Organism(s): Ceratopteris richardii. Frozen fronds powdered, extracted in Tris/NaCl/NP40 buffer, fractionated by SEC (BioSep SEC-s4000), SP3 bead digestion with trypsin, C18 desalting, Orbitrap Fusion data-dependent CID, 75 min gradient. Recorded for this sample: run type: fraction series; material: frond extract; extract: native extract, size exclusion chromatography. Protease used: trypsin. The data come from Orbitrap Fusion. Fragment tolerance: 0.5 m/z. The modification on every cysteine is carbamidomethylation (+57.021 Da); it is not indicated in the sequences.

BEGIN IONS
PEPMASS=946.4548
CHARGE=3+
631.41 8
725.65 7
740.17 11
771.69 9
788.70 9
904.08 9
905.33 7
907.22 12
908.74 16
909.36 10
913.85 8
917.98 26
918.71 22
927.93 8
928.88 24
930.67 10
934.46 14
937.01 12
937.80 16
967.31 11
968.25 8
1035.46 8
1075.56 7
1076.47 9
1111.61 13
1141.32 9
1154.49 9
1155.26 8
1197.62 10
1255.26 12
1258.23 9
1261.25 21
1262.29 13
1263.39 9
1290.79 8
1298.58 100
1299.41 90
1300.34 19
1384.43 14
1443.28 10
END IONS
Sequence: IQSNSSATDVPHEPIPEEPIFDGTEK - 0.90
Monoisotopic mass: 2836.3403 Da | Precursor error: +0.8 ppm | Explained intensity: 30% | Backbone bonds with an ion: 8 of 25 | Organism: Ceratopteris richardii
Fragment ions: {"1035.46": "y9", "631.41": "y11 2+ +PE", "917.98": "y16 2+", "967.31": "y17 2+ +V", "1075.56": "y19 2+ +TD", "1154.49": "y21 2+ +SA", "1255.26": "y23 2+ +NS", "1298.58": "y24 2+ +S", "788.70": "b15 2+"}